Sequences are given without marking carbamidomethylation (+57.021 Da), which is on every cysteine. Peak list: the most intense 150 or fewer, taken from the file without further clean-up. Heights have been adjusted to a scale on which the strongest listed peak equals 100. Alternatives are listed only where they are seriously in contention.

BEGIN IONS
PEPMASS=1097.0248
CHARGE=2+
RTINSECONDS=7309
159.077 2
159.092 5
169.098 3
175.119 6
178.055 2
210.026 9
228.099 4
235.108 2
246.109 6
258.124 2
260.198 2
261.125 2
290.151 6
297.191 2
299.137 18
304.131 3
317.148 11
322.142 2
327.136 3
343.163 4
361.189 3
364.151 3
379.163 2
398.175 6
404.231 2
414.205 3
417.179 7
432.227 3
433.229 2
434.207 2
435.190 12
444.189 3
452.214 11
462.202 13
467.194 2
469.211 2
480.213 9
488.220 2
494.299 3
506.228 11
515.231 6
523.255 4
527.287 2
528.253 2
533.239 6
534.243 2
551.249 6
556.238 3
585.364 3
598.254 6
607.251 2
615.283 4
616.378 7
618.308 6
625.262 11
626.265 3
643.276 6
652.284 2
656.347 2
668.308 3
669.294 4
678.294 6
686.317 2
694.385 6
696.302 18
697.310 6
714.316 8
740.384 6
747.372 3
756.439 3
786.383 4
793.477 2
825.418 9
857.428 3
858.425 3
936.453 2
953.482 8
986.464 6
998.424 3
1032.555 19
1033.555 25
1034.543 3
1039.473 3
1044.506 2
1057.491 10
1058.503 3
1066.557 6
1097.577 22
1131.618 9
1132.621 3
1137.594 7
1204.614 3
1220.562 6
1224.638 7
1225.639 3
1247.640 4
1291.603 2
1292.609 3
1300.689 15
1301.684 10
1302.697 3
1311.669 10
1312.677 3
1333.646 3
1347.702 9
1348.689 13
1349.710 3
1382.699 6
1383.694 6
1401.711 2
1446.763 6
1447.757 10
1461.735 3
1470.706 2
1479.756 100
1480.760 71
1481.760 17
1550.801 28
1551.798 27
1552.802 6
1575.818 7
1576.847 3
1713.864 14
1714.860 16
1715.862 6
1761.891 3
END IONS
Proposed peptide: TGSAYYAPASSAIQMAEAYLK
Certainty: strong
Mods: none | Molecular formula: C98H149N23O32S | Calculated monoisotopic mass: 2192.0460 Da | Error: -5.0 ppm | Precursor neutral mass: 2192.035 Da | Stretches of unproven order: T1-G2, A16-E17, A18-Y19, L20-K21
Fragment matches: 159.077 [b2] | 169.098 [internal AP] | 228.099 [b3-H2O] | 235.108 [internal AY] | 246.109 [b3] | 260.198 [y2] | 299.137 [b4-H2O] | 304.131 [internal SAY-H2O] | 317.148 [b4] | 322.142 [internal SAY] | 327.136 [internal YY] | 343.163 [internal PASS] | 364.151 [internal EAY] | 379.163 [internal GSAY] | 398.175 [internal AYY] | 435.190 [internal AEAY] | 452.214 [a5] | 462.202 [b5-H2O] | 469.211 [internal AYYA] | 480.213 [b5] | 494.299 [y4] | 527.287 [internal PASSAI] | 615.283 [a6] | 625.262 [b6-H2O] | 626.265 [b6-H2O M+1] | 643.276 [b6] | 656.347 [y12++] | 686.317 [a7] | 694.385 [y6] | 696.302 [b7-H2O] | 697.310 [b7-H2O M+1] | 714.316 [b7] | 740.384 [y14++] | 825.418 [y7] | 857.428 [y16++] | 936.453 [y8-NH3] | 953.482 [y8] | 1066.557 [y9] | 1137.594 [y10] | 1224.638 [y11] | 1225.639 [y11 M+1] | 1311.669 [y12] | 1312.677 [y12 M+1] | 1382.699 [y13] | 1383.694 [y13 M+1] | 1461.735 [y14-H2O] | 1479.756 [y14] | 1480.760 [y14 M+1] | 1481.760 [y14 M+2] | 1550.801 [y15] | 1551.798 [y15 M+1] | 1552.802 [y15 M+2] | 1713.864 [y16] | 1714.860 [y16 M+1] | 1715.862 [y16 M+2]

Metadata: Protease used: trypsin. Instrument | Q Exactive.